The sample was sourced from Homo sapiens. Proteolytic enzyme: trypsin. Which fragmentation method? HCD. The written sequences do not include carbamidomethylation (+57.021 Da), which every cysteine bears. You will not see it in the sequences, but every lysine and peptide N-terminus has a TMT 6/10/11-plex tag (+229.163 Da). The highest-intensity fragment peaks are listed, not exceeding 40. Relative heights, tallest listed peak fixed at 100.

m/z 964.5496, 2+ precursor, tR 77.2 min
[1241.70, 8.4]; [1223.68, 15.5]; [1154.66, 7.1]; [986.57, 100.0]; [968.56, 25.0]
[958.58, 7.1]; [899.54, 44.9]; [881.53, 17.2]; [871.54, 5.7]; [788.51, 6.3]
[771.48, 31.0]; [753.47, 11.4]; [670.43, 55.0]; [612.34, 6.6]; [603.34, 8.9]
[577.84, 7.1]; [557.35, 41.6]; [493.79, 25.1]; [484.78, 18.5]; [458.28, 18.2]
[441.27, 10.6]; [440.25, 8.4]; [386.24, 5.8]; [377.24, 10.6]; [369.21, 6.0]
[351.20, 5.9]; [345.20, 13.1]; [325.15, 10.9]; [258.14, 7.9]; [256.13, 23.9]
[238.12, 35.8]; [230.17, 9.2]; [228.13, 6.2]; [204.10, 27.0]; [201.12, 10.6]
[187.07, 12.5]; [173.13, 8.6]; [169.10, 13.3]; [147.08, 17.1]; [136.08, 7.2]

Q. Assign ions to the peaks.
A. 147.08 y1+, 204.10 y2+, 345.20 b1+, 458.28 b2+, 557.35 b3+, 670.43 b4+, 771.48 b5+, 899.54 b6+, 986.57 b7+, 1154.66 b9+, 1241.70 b10+, 187.07 y2-NH3+, 753.47 b5-H2O+, 881.53 b6-H2O+, 968.56 b7-H2O+, 1223.68 b10-H2O+, 871.54 a6+, 958.58 a7+, 169.10 int PA, 173.13 int SL-CO, 201.12 int SL, 238.12 int SPA-H2O, 256.13 int SPA, 258.14 int AVS, 369.21 int PASL, 440.25 int PASLA, 230.17 tag ion

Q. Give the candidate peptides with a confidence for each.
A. DIVLTQSPASLAVSLGQ (secure, 99%)

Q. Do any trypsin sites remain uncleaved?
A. None.

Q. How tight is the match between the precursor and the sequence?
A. theoretical_mz=964.5487; error=+0.9 ppm.

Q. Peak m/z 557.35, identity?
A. m/z 557.35 is labelled b3+, which refers to the first 3 residues (DIV), charge 1+.